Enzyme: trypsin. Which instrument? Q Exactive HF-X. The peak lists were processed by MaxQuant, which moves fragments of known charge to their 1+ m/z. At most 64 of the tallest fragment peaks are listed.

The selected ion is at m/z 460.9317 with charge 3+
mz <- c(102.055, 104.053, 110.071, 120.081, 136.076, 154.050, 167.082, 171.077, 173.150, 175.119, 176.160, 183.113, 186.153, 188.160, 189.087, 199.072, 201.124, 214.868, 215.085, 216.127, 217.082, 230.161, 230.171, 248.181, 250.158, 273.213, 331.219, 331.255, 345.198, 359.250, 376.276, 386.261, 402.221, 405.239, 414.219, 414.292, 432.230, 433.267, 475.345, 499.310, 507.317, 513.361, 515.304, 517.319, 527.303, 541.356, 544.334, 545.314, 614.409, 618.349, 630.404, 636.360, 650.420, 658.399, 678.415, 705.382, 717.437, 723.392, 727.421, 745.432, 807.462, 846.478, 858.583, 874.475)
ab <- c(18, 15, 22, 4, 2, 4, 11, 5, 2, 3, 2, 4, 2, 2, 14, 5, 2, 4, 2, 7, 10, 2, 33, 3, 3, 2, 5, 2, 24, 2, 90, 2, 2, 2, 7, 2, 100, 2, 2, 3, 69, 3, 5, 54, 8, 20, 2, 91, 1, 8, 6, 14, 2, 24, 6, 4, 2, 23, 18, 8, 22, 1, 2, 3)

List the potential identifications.
1. [TMT6plex]-DSILSEMK[TMT6plex] (prob. 99%)

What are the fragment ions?
102.055 E immonium; 104.053 M immonium; 183.113 int SI-H2O; 189.087 int SE-CO; 199.072 int SE-H2O; 201.124 int SI; 217.082 int SE; 230.171 cleaved tag; 345.198 b1+; 359.250 y1-NH3+; 376.276 y1+; 414.219 b2-H2O+; 432.230 b2+; 507.317 y2+; 517.319 a3+; 527.303 b3-H2O+; 545.314 b3+; 618.349 y3-H2O+; 630.404 a4+; 636.360 y3+; 658.399 b4+; 705.382 y4-H2O+; 717.437 a5+; 723.392 y4+; 727.421 b5-H2O+; 745.432 b5+; 846.478 a6+; 874.475 b6+

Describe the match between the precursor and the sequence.
Calc. m/z 460.9318, error -0.2 ppm.

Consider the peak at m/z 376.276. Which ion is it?
The peak at m/z 376.276 belongs to y1+, i.e. the last residue (K), charge 1+.

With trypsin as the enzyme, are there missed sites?
No.